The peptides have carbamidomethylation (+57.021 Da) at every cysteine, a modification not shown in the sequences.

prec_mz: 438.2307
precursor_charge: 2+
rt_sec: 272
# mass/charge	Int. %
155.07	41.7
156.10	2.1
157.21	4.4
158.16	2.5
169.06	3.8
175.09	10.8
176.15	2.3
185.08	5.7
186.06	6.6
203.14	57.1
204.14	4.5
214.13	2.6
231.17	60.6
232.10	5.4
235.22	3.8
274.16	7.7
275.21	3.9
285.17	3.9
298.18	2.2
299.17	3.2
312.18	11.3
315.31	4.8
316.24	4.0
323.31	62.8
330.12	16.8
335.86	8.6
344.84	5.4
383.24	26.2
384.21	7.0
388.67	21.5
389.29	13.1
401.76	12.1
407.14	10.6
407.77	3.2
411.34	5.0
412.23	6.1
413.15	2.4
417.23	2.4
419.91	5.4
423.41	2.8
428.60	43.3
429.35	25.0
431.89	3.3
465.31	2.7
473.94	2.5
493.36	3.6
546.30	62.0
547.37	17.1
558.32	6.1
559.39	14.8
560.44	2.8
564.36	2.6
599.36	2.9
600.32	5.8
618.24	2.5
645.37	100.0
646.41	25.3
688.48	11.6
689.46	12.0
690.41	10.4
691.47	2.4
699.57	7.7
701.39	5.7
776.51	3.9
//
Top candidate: VMVYAHR (99%)
Chemical formula: C39H62N12O9S; Calculated monoisotopic mass: 874.4483 Da; Bond coverage: 6 of 6; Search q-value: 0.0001; Taxon: Trypanosoma brucei; Order not fixed by the main ion series: none
Labelled peaks:
y1	175.09
y3	383.24
y4	546.30
y5	645.37
y5++	323.31
y6	776.51
y6++	388.67
b2	231.17
b3	330.12
b4	493.36
b5	564.36
b6	701.39
y1-H2O	157.21
a2	203.14
a4	465.31
y2 or b3-H2O	312.18
prec-H2O++	429.35
y3 isotope	384.21
y4 isotope	547.37
y5 isotope	646.41

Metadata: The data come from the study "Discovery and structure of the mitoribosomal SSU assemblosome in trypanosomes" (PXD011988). The sample derives from Trypanosoma brucei brucei TREU927. Experimental condition: strain: TREU927; material: affinity-purified mitoribosomal small subunit assembly intermediate. Protease for the digest: trypsin. Instrument for these spectra: LTQ Orbitrap Elite. Fragment masses are of low resolution, good to about 0.5 m/z.